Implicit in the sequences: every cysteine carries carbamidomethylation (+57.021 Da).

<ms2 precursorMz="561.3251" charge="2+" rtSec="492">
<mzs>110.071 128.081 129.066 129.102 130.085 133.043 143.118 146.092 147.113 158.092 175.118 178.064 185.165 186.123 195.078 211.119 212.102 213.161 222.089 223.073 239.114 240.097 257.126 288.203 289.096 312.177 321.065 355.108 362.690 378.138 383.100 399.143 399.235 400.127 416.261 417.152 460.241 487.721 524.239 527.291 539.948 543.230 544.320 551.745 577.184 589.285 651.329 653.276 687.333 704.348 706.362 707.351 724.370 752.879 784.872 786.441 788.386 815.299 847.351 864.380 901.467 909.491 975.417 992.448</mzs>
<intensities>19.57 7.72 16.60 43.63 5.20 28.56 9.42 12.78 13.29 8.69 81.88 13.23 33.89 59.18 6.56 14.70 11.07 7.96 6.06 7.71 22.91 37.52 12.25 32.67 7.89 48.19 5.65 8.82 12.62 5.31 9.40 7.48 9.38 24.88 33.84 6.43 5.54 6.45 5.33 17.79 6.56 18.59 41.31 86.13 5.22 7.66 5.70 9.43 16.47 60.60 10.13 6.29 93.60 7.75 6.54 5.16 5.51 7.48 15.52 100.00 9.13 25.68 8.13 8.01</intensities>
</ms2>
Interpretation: VIGKPISDHR
Confidence: 0.90
Mods: none; Formula: C49H84N16O14; Theoretical neutral mass: 1120.6353 Da; Precursor error: +0.3 ppm; Bond coverage: 4 of 9; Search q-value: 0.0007; Protein: Malic enzyme (ME2, A0A3Q1MWG7); Residues: 334-343; Precursor neutral mass: 1120.636 Da
Ions assigned: {"imm(H)": 110.071, "y1-NH3": 158.092, "y1": 175.118, "a2": 185.165, "b2": 213.161, "y2": 312.177, "y6++": 362.690, "y6-H2O": 706.362, "y6-NH3": 707.351, "y6": 724.370, "y8": 909.491}

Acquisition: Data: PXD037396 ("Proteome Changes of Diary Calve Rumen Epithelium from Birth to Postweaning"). Organism of origin: Bos taurus. Sample conditions: strain: Holstein; material: rumen epithelium. Proteins were digested with trypsin. Fragmentation was carried out by HCD, with Q Exactive HF as the instrument.